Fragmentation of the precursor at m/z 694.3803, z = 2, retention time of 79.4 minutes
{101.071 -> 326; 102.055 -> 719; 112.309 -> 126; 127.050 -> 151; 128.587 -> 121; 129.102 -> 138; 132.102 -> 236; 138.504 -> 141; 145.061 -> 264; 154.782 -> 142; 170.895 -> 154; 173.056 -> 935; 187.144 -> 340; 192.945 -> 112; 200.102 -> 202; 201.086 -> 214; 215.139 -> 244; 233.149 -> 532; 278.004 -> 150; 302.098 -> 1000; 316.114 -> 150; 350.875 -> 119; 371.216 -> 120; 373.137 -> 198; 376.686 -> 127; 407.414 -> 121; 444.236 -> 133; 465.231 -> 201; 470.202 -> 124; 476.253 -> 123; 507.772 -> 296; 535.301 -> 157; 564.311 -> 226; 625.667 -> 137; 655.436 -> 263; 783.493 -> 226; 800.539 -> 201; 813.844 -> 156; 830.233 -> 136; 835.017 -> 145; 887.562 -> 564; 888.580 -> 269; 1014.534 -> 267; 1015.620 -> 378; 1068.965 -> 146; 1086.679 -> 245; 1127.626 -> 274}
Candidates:
1. GDEAQSKRGILTL	0.99
Mods: none; Calculated monoisotopic mass: 1386.7467 Da; Error: -0.5 ppm; Intensity explained: 58%; Observed mass: 1386.746 Da; Residues whose order the peaks leave open: G1-D2, K7-G9
Assigned peaks:
101.071,Imm-Q
102.055,Imm-E
132.102,y1
145.061,a2
173.056,b2
200.102,internal AQ
201.086,internal EA
215.139,y2-H2O
233.149,y2
302.098,b3
316.114,internal DEA
373.137,b4
465.231,b9^2
783.493,y7-NH3
800.539,y7
887.562,y8
1015.620,y9
1086.679,y10

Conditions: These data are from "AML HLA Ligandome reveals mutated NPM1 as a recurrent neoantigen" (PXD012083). Species sampled: Homo sapiens. Recorded for this sample: material: peripheral blood mononuclear cells; clinical group: acute myeloid leukemia; extract: HLA-bound peptides (immunoprecipitation). Sample preparation did not include digestion with a protease. These are HCD spectra.